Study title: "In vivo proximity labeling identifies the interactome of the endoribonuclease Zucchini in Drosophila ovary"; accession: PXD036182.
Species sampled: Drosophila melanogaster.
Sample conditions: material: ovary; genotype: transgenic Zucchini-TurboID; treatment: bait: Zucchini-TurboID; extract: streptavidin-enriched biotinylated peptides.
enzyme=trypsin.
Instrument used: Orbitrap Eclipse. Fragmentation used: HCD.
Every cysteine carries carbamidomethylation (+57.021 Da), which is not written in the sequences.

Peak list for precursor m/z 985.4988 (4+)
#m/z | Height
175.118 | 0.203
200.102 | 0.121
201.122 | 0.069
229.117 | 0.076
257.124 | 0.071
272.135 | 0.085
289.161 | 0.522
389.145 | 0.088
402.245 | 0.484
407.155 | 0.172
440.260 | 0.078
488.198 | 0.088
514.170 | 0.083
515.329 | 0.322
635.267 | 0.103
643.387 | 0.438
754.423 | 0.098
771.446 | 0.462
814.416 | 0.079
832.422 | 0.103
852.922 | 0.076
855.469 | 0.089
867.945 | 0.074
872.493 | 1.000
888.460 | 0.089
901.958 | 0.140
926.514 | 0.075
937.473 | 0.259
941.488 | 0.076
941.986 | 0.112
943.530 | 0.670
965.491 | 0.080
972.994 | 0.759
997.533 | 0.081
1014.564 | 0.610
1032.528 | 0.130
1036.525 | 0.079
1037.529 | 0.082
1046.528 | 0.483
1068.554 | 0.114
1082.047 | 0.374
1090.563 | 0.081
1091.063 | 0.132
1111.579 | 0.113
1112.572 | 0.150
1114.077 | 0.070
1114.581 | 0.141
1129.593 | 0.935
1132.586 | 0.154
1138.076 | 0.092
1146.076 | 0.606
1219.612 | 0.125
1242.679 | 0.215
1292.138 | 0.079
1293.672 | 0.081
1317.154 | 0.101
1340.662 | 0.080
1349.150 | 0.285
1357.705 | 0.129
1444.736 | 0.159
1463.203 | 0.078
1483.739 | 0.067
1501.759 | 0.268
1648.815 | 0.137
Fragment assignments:
175.118 y1
200.102 AQ internal
201.122 EV-CO internal
229.117 EV internal
257.124 QQ internal
272.135 y2-NH3
289.161 y2
402.245 y3
407.155 FGSD internal
515.329 y4
643.387 y5
754.423 y6-NH3
771.446 y6
814.416 b8
832.422 b23 3+
855.469 y7-NH3
872.493 y7
901.958 b16 2+
937.473 b17 2+
943.530 y8
972.994 b18 2+
997.533 y9-NH3
1014.564 y9
1037.529 b19-H2O 2+
1046.528 b19 2+
1082.047 b20 2+
1111.579 y10-H2O
1112.572 y10-NH3
1129.593 y10
1146.076 b21 2+
1219.612 b22 2+
1242.679 y11
1349.150 b25 2+
1357.705 y12
1444.736 y13
1463.203 b27 2+
1483.739 y14-H2O
1501.759 y14
1648.815 y15
Likeliest peptide: (pyro)-QVAGSM(ox)KLELAQYREVAAFAQFGSDLDAATQQLLNR
Conf.: almost certain
Modified residues: cyclisation to pyroglutamate on the N-terminus and oxidation on M6
Calculated mass: 3937.9633 Da
Precursor error: +0.7 ppm
Matched intensity: 83%
Bonds covered: 21 of 35
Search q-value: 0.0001
Protein: ATP synthase subunit alpha, mitochondrial (blw, P35381)
Residues: 427-462
Species: Drosophila melanogaster
Measured neutral mass: 3937.966 Da
Order not fixed by the main ion series: Q1-L8, E9-V16